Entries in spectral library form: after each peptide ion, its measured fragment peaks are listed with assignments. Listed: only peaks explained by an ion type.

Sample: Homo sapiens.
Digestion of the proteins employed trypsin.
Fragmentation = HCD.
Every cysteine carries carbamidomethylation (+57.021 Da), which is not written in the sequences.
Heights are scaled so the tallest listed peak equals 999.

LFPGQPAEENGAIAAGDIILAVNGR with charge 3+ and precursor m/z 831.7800
120.083 35 Imm-F
175.122 72 y1
185.131 67 internal AI
232.143 111 y2
233.170 92 a2
244.095 41 internal EN
261.163 76 b2
283.145 395 internal PGQ
315.135 250 internal AAGD
329.163 56 y3-NH3
346.188 299 y3
399.232 60 internal GDII
445.259 459 y4
516.296 868 y5
543.301 313 b5
629.381 754 y6
742.469 999 y7
855.552 248 y8
970.580 231 y9
1027.611 817 y10
1098.650 366 y11
1169.680 417 y12
1211.582 637 b12
1324.682 215 b13
Conf.: secure

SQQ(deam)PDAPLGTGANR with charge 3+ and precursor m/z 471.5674
175.121 42 y1
185.094 60 internal PD-CO
199.073 83 b2-NH3
213.089 429 internal PD
216.100 792 b2
258.110 35 internal QQ(deam)
279.146 148 y6-H2O++
284.126 364 internal PDA
328.116 62 b3-NH3
345.144 249 b3
384.214 597 y8-H2O++
393.219 61 y8++
417.224 164 y4
419.732 77 y9-H2O++
518.268 46 y5
525.776 185 y11-H2O++
557.284 971 y6-H2O
575.294 338 y6
610.249 48 b6-H2O
628.262 169 b6
670.366 579 y7-H2O
688.382 73 y7
725.306 46 b7
767.421 999 y8-H2O
785.431 50 y8
838.465 200 y9-H2O
953.494 129 y10-H2O
Conf.: secure

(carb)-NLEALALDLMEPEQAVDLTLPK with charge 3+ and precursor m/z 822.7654
171.113 74 internal AV
185.129 154 internal AL
199.108 188 internal EP-CO
201.123 204 internal LD-CO
215.139 62 internal LT
227.102 191 internal EP
229.119 214 internal LD
243.134 124 internal LE
244.165 607 y2
258.109 51 internal EQ
261.091 131 internal ME
271.140 536 b2
300.155 163 internal ALD
314.170 165 internal LEA
342.202 69 internal LDL
355.161 316 internal PEQ
357.250 139 y3
360.158 48 internal DLM
383.157 150 b3-NH3
400.182 613 b3
413.240 67 internal LALD
426.200 69 internal PEQA
454.192 78 b4-NH3
471.220 999 b4
484.279 52 y9-NH3++
525.262 66 internal PEQAV
571.378 130 y5
584.305 440 b5
640.292 63 internal PEQAVD
655.341 470 b6
686.408 237 y6
768.414 73 b7
785.473 177 y7
856.508 190 y8
984.568 81 y9
1113.595 63 y10
1210.667 534 y11
1339.688 124 y12
Conf.: secure

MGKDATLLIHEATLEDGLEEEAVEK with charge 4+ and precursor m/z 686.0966
143.119 32 internal GL-CO
147.113 57 y1
171.113 27 internal GL
215.139 26 internal TL
241.083 43 internal EE-H2O
243.135 41 internal LE
245.078 32 internal ED
258.146 58 y2-H2O
259.093 58 internal EE
276.156 145 y2
375.225 81 y3
408.192 30 y7-H2O++
417.199 43 y7++
446.262 113 y4
473.740 40 y8++
541.957 28 b15+++
542.289 38 b15+++ isotope
575.305 168 y5
599.300 27 b17+++
640.839 76 b12++
681.846 27 parent-NH3++++
682.354 126 b13-H2O++
691.362 194 b13++
704.348 468 y6
717.364 31 b7
738.898 110 b14-H2O++
747.904 229 b14++
748.406 239 b14++ isotope
812.428 183 b15++
812.926 243 b15++ isotope
815.377 136 y7-H2O
830.447 27 b8
833.391 746 y7
869.938 78 b16++
870.440 119 b16++ isotope
889.444 92 b17-H2O++
889.947 115 b17-H2O++ isotope
898.451 726 b17++
898.951 999 b17++ isotope
943.523 32 b9
945.986 53 b18-H2O++
954.992 124 b18++
955.494 199 b18++ isotope
1003.494 52 y9
1019.519 32 b19++
1118.523 53 y10
Conf.: secure

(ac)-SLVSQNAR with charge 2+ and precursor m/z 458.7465
175.119 42 y1
185.165 74 internal LV-CO
187.108 19 internal VS
213.160 22 internal LV
216.098 23 internal SQ
225.123 341 b2-H2O
243.134 158 b2
246.156 23 y2
288.149 10 y5++
314.208 33 a3
342.202 41 b3
343.171 20 y3-NH3
360.199 52 y3
385.220 11 y7-H2O++
471.231 16 y4-NH3
488.258 120 y4
557.281 18 y5-H2O
558.264 44 y5-NH3
575.290 999 y5
656.347 16 y6-H2O
657.338 17 y6-NH3
674.358 320 y6
787.449 19 y7
Conf.: secure

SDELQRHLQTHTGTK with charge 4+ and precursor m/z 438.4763
110.072 999 Imm-H
129.102 391 y1-H2O
130.086 172 y1-NH3
147.113 182 y1
175.071 190 a2
203.066 215 b2
305.181 98 y3
332.108 73 b3
406.229 207 y4
516.946 50 y13+++
543.284 50 y5
555.288 81 y14+++
626.321 52 y6-H2O
644.336 109 y6
653.852 60 y11++
772.396 74 y7
Conf.: secure